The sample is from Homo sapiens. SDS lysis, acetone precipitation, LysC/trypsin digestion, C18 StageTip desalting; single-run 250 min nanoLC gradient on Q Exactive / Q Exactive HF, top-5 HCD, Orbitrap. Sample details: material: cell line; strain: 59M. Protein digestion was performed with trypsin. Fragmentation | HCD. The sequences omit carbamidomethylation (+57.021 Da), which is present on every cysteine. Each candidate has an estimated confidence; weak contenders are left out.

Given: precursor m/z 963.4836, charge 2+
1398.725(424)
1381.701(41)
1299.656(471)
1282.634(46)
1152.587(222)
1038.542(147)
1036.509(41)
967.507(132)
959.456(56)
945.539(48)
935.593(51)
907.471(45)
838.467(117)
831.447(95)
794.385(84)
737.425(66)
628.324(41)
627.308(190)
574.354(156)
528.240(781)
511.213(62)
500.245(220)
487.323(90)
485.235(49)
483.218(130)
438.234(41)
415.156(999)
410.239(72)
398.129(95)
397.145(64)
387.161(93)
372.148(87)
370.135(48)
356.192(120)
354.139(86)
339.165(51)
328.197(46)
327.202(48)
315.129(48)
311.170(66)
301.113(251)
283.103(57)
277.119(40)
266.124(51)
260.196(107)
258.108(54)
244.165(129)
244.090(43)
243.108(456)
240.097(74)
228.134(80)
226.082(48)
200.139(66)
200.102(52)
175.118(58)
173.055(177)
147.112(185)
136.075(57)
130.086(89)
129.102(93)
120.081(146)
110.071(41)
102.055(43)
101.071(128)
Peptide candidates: {"[+43.0058]-EQNIVFNAETYSNLIK": 0.99}
Modifications: carbamylation on the N-terminus
Share of listed intensity explained: 79%
Cleavages seen: 13 of 15
Protein's organism: Homo sapiens
Annotated peaks:
- 147.11: y1 +K
- 260.20: y2 +I
- 487.32: y4 +NL
- 574.35: y5 +S
- 838.47: y7 +TY
- 967.51: y8 +E
- 1038.54: y9 +A
- 1152.59: y10 +N
- 1299.66: y11 +F
- 1398.73: y12 +V
- 173.06: b1 +[+43.0058]-E
- 301.11: b2 +Q
- 415.16: b3 +N
- 528.24: b4 +I
- 627.31: b5 +V
- 959.46: b8 +FNA
- 129.10: y1-H2O
- 130.09: y1-NH3
- 1282.63: y11-NH3
- 1381.70: y12-NH3
- 283.10: b2-H2O
- 397.15: b3-H2O
- 398.13: b3-NH3
- 511.21: b4-NH3
- 387.16: a3
- 500.25: a4
- 200.14: int(NI-CO)
- 228.13: int(NI)
- 243.11: int(QN)
- 315.13: int(NAE)
- 327.20: int(NIV)
- 356.19: int(QNI)
- 101.07: Q immonium
- 102.06: E immonium
- 120.08: F immonium
- 136.08: Y immonium